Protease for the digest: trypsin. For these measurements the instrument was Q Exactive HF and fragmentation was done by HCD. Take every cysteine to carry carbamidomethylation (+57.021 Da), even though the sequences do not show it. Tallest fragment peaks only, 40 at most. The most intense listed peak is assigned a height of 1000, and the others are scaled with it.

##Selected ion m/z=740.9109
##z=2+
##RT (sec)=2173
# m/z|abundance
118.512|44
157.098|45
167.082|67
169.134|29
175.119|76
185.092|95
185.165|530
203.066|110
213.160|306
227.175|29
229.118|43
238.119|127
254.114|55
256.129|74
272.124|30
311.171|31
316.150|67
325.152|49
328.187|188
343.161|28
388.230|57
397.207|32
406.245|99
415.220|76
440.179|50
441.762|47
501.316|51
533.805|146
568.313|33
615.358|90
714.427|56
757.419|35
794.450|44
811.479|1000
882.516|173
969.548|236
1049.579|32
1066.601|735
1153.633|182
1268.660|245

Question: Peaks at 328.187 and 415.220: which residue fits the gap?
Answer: The gap is 87.033, which matches serine (S), residue mass 87.032.

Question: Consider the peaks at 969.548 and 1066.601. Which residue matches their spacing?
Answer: The two peaks differ by 97.053; this matches proline (P), residue mass 97.053.

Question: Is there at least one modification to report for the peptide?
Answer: No, there is none to report.

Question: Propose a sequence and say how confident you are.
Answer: VLDSPSAPVNLNVR
How sure: 99%

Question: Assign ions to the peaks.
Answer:
* 157.10 = int(SP-CO)
* 167.08 = int(SP-H2O)
* 175.12 = y1
* 185.09 = int(SP)
* 185.17 = a2
* 203.07 = int(DS)
* 213.16 = b2
* 229.12 = int(LD)
* 238.12 = int(PSA-H2O)
* 254.11 = int(SPS-H2O)
* 256.13 = int(PSA)
* 272.12 = int(SPS)
* 311.17 = int(PVN)
* 316.15 = int(LDS)
* 328.19 = b3
* 343.16 = int(SPSA)
* 388.23 = y3
* 397.21 = b4-H2O
* 406.25 = y7++
* 415.22 = b4
* 441.76 = y8++
* 501.32 = y4
* 533.81 = y10++
* 568.31 = y11-H2O++
* 615.36 = y5
* 714.43 = y6
* 794.45 = y7-NH3
* 811.48 = y7
* 882.52 = y8
* 969.55 = y9
* 1049.58 = y10-NH3
* 1066.60 = y10
* 1153.63 = y11
* 1268.66 = y12

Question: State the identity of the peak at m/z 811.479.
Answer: m/z 811.479 corresponds to y7, i.e. the last 7 residues (PVNLNVR), charge 1+.